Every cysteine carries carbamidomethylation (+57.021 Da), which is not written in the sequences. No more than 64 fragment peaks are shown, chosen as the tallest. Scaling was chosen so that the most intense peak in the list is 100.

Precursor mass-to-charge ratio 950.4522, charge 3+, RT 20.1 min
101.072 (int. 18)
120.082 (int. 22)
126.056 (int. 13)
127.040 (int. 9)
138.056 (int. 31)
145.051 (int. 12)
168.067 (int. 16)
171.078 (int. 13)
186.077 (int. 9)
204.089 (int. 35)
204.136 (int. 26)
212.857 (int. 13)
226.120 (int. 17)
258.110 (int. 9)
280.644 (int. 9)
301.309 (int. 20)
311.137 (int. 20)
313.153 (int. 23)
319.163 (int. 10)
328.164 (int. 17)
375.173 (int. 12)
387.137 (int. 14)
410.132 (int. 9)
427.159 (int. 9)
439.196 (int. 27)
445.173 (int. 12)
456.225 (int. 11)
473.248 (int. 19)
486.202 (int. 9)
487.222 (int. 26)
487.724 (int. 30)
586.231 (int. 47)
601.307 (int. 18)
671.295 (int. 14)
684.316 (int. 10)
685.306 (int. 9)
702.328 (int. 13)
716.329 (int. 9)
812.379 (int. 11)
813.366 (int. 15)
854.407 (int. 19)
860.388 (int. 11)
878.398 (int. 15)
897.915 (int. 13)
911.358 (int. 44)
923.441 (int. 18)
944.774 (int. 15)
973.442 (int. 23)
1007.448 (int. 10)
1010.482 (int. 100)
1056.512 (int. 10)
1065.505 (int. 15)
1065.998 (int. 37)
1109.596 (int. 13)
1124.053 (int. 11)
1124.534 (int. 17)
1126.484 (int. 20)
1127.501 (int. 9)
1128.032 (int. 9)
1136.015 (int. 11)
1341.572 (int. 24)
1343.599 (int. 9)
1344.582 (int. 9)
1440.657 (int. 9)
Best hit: QAQQM(+15.99)VQPQSPVAVSQSKPGCYDN(+0.98)GK (confident, 99%)
Modified residues: oxidation on M5 and deamidation on N24; Calculated monoisotopic mass: 2848.3120 Da; Error: +8.0 ppm; Share of listed intensity explained: 56%; Bonds covered: 13 of 25; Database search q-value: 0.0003; From protein: Fibronectin (FN1, P02751); Residues: 32-57; Protein's organism: Homo sapiens; Measured neutral mass: 2848.335 Da; Residues whose order the peaks leave open: Q1-Q3, P8-Q9, P11-A13, S15-Q16, S17-K18, P19-D23, G25-K26
Peak assignments:
1010.482 y19++
586.231 b5-NH3+
911.358 y8+
1065.998 y20-NH3++
439.196 b4-NH3+
204.136 y2+
1341.572 y12+
313.153 PQS internal
1126.484 y10+
311.137 b3-NH3+
854.407 y16++
101.072 a1+
1124.534 b10-H2O+
328.164 b3+
226.120 QP internal
944.774 parent-NH3+++
813.366 b7-NH3+
1065.505 y20-H2O++
671.295 y12++
702.328 b6+
897.915 y17++
375.173 QM(+15.99)V internal
1124.053 y21++
812.379 b7-H2O+
456.225 b4+
319.163 y3+
684.316 b6-H2O+
685.306 b6-NH3+
1343.599 b25-NH3++
1440.657 y13+

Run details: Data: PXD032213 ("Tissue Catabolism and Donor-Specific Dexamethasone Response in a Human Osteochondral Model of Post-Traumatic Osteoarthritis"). Sample from Homo sapiens. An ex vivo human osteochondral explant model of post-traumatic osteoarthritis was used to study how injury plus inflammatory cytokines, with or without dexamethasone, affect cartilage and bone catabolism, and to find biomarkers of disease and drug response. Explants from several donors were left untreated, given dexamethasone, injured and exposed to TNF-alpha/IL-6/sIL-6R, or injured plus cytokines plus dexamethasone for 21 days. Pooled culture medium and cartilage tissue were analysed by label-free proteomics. Sample conditions: material: explant culture medium; clinical group: normal (Collins grade 0-1); treatment: mechanical injury + TNF-alpha/IL-6/sIL-6R; dose: 60% strain impact; 25 ng/mL TNF-alpha + 50 ng/mL IL-6 + 250 ng/mL sIL-6R; time: pooled medium days 3-21; medium: low-glucose phenol red-free DMEM. Digest: trypsin. Instrument = Q Exactive HF-X; fragmentation = HCD.